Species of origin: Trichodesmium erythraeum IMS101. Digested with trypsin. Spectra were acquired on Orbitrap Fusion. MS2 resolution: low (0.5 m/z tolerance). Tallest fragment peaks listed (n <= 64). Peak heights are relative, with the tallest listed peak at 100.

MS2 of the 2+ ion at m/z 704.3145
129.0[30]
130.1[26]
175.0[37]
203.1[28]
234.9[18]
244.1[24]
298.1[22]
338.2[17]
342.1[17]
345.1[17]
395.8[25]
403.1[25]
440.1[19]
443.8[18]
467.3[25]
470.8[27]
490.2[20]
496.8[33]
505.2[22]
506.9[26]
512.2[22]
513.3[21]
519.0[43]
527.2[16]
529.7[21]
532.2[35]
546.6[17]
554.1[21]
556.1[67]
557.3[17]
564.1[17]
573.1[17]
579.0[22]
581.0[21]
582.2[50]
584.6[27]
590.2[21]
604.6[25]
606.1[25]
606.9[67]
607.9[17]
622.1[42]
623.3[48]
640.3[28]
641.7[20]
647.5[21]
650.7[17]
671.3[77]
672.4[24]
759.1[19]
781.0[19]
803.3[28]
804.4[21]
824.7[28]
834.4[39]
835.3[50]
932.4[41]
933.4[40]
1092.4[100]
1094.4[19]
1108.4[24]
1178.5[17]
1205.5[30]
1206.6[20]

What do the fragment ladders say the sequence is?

The uncharged mass of the precursor at m/z 704.3145 (2+) is 1406.614 Da.

Series: y; read from: C-terminus; start: water plus a proton (19.018):
y2 338.2: +319.2 = a gap that could be R + Y
y4 512.2: +174.0 = tentatively S + S
y5 640.3: +128.1 = K/Q
y6 803.3: +163.0 = Y
y7 932.4: +129.1 = E
y8 1092.4: +160.0 = C(+57.02)
y9 1205.5: +113.1 = L/I
Taking the last y ion from MH+ leaves 202.1 = a gap that could be A + M, or D + S, or T + T

The steps fix [202.1]LC[Carbamidomethyl]EY(K/Q)[174.0][319.2], where a mass stands for residues that they leave open. Any L could be I.

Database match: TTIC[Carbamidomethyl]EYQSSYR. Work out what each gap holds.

Gap 202.1 -> TT (202.095)
Gap 174.0 -> SS (174.064)
Gap 319.2 -> YR (319.164)
Whole peptide: calculated 1406.614 Da, measured 1406.614.

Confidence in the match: almost certain, 99%
Annotation: 338.2 y2, 512.2 y4, 640.3 y5, 803.3 y6, 932.4 y7, 1092.4 y8, 546.6 y8++, 1205.5 y9, 203.1 b2, 623.3 y5-NH3, 298.1 b3-H2O, 175.0 y1 or a2, 1206.6 y9 M+1